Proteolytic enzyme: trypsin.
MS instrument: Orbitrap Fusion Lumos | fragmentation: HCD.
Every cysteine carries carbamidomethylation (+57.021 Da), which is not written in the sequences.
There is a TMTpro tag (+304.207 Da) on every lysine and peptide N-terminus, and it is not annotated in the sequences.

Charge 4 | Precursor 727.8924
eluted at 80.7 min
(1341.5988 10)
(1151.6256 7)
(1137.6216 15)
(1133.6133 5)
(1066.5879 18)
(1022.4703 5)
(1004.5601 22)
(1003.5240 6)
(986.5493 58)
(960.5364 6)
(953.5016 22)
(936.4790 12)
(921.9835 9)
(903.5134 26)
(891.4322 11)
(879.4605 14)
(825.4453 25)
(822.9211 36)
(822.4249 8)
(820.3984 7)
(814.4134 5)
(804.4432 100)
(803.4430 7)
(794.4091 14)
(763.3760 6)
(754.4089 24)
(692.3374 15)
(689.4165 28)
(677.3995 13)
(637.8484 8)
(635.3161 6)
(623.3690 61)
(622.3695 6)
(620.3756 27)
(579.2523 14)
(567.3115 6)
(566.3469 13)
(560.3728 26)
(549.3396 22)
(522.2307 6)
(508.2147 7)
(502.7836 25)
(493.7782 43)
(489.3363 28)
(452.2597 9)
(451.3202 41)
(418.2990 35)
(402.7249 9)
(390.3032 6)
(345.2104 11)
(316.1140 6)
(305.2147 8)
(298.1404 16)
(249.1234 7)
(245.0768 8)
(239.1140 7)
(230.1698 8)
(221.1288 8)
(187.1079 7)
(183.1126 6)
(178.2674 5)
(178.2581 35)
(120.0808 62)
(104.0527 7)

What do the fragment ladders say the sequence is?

Precursor at m/z 727.8924 and 4+, hence neutral mass 2907.540 Da.

y ladder as read from the C-terminus, with water plus a proton (19.018) as the base:
y1 451.3202: +432.3024 = K(+304.21)
y2 566.3469: +115.0267 = D
y3 623.3690: +57.0221 = G
y4 754.4089: +131.0399 = M
y5 825.4453: +71.0364 = A
y6 953.5016: +128.0563 = Q
y7 1066.5879: +113.0863 = L/I
y8 1137.6216: +71.0337 = A
Last y -> MH+ (whole peptide): 1770.93 = an unresolved gap

b ions: N-terminus first, starting mass one proton (1.007):
b1 418.2990: +417.2917 = L/I with the terminal +304.21
b2 489.3363: +71.0373 = A
b3 560.3728: +71.0365 = A
b4 689.4165: +129.0437 = E
b5 804.4432: +115.0267 = D
b6 903.5134: +99.0702 = V
b7 1004.5601: +101.0467 = T
b8 1151.6256: +147.0655 = F

The complement of y 1137.6216 lies 620.31 from b 1151.6256: an unresolved gap

From these steps alone: LAAEDVTF[gap 620.31]ALQAMGDK. Read L as L or I.

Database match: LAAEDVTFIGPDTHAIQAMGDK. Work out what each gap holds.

The gap of 620.31 is IGPDTH, calculated 620.292.
Total: 2907.530 Da calculated, 2907.540 Da from the precursor.

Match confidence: 99%
Fragment ions: 451.3202 = y1, 566.3469 = y2, 623.3690 = y3, 754.4089 = y4, 825.4453 = y5, 953.5016 = y6, 1066.5879 = y7, 1137.6216 = y8, 637.8484 = y9^2+, 794.4091 = y12^2+, 822.9211 = y13^2+, 879.4605 = y14^2+, 1003.5240 = y16^2+, 418.2990 = b1, 489.3363 = b2, 560.3728 = b3, 689.4165 = b4, 804.4432 = b5, 903.5134 = b6, 1004.5601 = b7, 1151.6256 = b8, 921.9835 = b15^2+, 936.4790 = y6-NH3, 814.4134 = y13-NH3^2+, 986.5493 = b7-H2O, 1133.6133 = b8-H2O, 390.3032 = a1, 221.1288 = TF-CO internal, 239.1140 = TH internal, 245.0768 = ED internal, 249.1234 = TF internal, 316.1140 = AED internal, 522.2307 = PDTHA internal, 635.3161 = PDTHAI internal, 104.0527 = imm(M), 120.0808 = imm(F), 305.2147 = intact tag